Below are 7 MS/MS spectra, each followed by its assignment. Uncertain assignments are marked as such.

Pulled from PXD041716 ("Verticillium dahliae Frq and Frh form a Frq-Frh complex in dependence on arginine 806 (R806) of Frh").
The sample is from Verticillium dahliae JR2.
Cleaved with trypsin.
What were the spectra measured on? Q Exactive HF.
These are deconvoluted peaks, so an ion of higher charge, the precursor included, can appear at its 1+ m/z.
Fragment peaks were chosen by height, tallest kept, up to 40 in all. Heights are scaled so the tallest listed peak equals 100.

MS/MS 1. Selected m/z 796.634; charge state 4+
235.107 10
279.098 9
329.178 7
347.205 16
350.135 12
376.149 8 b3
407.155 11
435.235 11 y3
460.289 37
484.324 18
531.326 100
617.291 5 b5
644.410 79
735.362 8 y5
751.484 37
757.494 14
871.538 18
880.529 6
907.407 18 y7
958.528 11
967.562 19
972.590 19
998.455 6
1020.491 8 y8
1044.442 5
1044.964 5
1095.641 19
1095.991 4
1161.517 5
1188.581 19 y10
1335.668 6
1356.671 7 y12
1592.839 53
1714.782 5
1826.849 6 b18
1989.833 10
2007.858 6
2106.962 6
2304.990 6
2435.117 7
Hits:
1. YPDIQVIASGASSDGHDIPAPAIGDYHPYR with an M+1 precursor, 0.90

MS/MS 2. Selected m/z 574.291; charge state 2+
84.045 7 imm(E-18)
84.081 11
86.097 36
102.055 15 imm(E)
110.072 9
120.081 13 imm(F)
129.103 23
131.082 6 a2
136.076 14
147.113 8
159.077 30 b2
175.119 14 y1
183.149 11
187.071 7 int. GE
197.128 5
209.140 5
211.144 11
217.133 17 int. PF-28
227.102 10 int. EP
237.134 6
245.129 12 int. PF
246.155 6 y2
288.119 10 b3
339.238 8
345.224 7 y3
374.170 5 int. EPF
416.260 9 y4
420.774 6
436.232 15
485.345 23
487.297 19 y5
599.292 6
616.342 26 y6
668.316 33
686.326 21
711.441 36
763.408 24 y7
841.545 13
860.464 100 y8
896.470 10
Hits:
1. TGEPFEAAVAR, 0.99

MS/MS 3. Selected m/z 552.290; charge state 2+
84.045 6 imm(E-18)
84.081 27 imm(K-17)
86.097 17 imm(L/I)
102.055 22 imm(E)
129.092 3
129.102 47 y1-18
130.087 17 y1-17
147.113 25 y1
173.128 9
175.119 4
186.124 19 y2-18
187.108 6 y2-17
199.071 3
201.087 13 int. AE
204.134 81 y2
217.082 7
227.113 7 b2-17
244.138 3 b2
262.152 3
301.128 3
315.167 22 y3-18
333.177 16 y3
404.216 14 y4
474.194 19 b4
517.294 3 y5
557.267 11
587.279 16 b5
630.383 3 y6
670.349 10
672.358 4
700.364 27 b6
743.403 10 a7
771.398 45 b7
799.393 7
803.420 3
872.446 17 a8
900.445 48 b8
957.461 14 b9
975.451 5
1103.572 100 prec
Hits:
1. SRDDLLAEGK, 0.99

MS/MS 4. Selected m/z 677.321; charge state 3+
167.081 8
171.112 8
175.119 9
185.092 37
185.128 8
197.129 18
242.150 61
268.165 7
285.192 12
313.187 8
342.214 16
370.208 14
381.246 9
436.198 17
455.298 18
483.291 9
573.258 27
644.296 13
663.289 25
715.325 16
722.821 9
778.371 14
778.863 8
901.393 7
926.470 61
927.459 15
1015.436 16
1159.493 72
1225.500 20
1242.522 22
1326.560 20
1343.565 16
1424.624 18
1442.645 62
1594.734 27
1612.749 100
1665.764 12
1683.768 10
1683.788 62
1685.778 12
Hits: unassigned

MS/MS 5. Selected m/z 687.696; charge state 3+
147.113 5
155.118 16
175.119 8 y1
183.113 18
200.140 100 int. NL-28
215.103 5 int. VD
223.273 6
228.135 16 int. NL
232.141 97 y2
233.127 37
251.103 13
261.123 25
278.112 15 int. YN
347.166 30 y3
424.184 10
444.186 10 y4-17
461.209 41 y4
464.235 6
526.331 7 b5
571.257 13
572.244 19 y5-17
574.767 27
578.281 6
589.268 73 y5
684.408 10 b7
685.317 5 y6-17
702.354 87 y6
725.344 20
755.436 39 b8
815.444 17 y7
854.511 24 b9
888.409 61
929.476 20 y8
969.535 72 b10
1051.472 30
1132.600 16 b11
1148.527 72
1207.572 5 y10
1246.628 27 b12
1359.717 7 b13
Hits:
1. KLVNATGAVDYNLLQNN(+0.98)GR, 0.99

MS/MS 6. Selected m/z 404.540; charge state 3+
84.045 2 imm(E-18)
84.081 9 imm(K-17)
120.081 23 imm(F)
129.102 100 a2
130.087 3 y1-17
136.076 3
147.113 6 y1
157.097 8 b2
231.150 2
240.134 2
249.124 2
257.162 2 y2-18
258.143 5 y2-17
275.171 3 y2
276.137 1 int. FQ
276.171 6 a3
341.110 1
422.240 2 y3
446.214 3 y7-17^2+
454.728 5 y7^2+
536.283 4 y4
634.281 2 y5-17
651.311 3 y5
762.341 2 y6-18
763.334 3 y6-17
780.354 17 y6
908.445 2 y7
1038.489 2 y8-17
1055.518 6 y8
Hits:
1. GVFKEN(+0.98)NFQK, 0.95

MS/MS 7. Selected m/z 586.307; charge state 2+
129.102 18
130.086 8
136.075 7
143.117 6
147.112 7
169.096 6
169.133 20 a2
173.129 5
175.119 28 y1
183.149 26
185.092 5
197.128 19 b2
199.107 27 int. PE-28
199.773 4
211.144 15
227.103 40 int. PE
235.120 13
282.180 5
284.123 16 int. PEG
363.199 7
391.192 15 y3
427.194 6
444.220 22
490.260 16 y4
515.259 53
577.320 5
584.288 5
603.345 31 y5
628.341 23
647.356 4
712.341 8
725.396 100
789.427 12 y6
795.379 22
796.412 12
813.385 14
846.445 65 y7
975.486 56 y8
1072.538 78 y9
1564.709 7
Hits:
1. VPEGWLVSER, 0.99